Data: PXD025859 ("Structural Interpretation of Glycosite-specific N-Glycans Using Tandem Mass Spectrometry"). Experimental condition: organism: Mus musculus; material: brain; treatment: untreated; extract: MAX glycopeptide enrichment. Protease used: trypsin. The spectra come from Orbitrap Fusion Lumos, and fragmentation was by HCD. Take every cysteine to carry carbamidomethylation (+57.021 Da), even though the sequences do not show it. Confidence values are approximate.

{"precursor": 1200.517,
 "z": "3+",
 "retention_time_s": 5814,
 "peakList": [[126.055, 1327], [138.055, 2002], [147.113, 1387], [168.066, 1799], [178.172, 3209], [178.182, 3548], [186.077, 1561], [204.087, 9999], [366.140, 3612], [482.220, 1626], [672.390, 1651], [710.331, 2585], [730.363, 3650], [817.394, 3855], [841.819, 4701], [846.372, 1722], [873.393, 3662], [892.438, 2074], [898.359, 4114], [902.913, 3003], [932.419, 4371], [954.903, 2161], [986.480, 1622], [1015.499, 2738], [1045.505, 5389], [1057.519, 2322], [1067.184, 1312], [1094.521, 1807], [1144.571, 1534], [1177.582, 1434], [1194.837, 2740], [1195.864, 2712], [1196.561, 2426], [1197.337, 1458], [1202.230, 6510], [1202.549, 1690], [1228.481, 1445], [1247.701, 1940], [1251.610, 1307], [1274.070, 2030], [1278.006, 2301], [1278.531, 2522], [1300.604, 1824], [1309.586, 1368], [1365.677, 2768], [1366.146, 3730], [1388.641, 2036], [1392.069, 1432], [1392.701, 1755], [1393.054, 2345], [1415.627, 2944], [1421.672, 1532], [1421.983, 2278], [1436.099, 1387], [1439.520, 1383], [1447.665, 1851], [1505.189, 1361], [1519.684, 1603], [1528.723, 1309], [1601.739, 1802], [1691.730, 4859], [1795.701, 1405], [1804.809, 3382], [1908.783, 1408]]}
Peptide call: EHFCDYTEDELNEILN(+0.98)GMDEVLDSPEDLEK
Confidence: 0.85
Alternatives: nothing close
Modified residues: deamidation on N16
Chemical formula: C152H227N35O62S2
Share of listed intensity explained: 36%
Bond coverage: 11 of 29
Fragment matches: 147.113 (y1), 730.363 (y6), 817.394 (y7), 841.819 (b13(2+)), 846.372 (y15(2+)), 898.359 (b14(2+)), 902.913 (y16(2+)), 932.419 (y8), 954.903 (b15(2+)), 1045.505 (y9), 1144.571 (y10), 1194.837 (prec-NH3(3+)), 1228.481 (b20(2+)), 1278.006 (b21(2+)), 1388.641 (y12), 1392.069 (b23(2+)), 1519.684 (y13), 1691.730 (y15), 1795.701 (b14), 1804.809 (y16), 1908.783 (b15)